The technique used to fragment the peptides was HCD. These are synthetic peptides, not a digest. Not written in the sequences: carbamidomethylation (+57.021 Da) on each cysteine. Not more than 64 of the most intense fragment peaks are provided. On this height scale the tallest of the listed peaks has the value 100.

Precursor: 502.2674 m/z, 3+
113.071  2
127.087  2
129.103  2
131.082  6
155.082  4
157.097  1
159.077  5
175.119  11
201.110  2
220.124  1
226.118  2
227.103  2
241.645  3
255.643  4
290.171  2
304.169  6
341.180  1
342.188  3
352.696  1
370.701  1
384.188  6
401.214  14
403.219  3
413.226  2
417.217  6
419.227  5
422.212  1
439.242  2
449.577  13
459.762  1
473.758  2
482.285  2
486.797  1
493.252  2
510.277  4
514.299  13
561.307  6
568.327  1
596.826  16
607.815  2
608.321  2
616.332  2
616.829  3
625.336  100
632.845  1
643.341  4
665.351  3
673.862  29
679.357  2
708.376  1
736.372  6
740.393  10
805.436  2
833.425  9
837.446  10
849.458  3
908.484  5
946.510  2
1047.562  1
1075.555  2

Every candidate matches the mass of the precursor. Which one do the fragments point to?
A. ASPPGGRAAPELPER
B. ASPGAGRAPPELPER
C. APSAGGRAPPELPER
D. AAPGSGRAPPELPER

ASPGAGRAPPELPER, choice B.

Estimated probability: 0.99
Fragment ions:
175.12,y1
401.21,y3
201.11,y3 2+
514.30,y4
643.34,y5
740.39,y6
370.70,y6 2+
837.45,y7
419.23,y7 2+
908.48,y8
561.31,y10 2+
596.83,y11 2+
625.34,y12 2+
673.86,y13 2+
449.58,y13 3+
159.08,b2
384.19,b5
1047.56,y9-NH3
616.33,y12-H2O 2+
616.83,y12-NH3 2+
665.35,y13-NH3 2+
708.38,y14-H2O 2+
131.08,a2
127.09,int PG-CO
155.08,int PG
226.12,int PGA
227.10,int PE
342.19,int GAGR
439.24,int PGAGR
510.28,int PGAGRA